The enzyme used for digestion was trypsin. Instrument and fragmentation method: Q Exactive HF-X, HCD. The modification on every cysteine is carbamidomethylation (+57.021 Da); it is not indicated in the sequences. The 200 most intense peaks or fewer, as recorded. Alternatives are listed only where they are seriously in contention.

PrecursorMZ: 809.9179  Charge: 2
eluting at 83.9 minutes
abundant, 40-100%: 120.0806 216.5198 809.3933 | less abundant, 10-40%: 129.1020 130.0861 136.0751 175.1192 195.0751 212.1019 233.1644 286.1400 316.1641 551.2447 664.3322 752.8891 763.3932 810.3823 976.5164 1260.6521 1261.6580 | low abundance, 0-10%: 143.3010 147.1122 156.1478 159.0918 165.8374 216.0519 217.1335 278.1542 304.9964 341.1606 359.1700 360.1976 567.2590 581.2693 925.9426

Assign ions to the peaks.
- y1, 147.1122
- y2, 278.1542
- y5, 551.2447
- y6, 664.3322
- y7, 763.3932
- y9, 976.5164
- y12, 1260.6521
- y14^2, 752.8891
- b2, 212.1019
- b3, 359.1700
- y1-18, 129.1020
- y1-17, 130.0861
- b2-17, 195.0751
- b3-18, 341.1606
- F immonium, 120.0806
- y12 isotope, 1261.6580

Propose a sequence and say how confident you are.
  NPFGNLNVVLSEGMK (high, 99%)

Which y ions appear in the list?
y1, y2, y5, y6, y7, y9, y12 and y14.

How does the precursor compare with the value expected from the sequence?
The expected m/z is 809.9165, making the error +1.7 ppm.

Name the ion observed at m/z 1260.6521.
What appears at m/z 1260.6521 is y12, namely the last 12 residues (GNLNVVLSEGMK), charge 1+.